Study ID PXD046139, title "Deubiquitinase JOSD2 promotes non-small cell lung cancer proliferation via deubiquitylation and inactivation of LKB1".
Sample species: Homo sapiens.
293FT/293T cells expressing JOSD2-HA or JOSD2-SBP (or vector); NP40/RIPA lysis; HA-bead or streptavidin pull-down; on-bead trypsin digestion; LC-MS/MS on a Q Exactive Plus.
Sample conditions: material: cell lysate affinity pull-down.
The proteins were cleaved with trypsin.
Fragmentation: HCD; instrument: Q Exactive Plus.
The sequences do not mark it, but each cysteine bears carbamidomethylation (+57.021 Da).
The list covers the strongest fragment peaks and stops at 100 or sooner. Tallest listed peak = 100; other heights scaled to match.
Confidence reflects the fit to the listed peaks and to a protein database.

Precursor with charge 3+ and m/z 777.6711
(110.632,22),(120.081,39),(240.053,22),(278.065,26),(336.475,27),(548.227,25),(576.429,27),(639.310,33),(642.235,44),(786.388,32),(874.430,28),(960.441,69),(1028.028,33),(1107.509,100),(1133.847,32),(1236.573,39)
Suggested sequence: GHSACEPENLEFSSFMFWR
Confidence: 90%
Modified residues: only the fixed ones
Calculated mass: 2329.9885 Da
Bond coverage: 6 of 18
Source protein: RNA-binding protein NOB1 (NOB1, Q9ULX3)
Protein positions: 143-161
Organism: Homo sapiens
Measured neutral mass: 2329.991 Da
Interpreted peaks: 1107.51 y(8) | 960.44 y(7) | 642.24 b(6) | 1236.57 y(9) | 120.08 imm(F) | 639.31 y(4) | 786.39 y(5) | 548.23 b(10)²⁺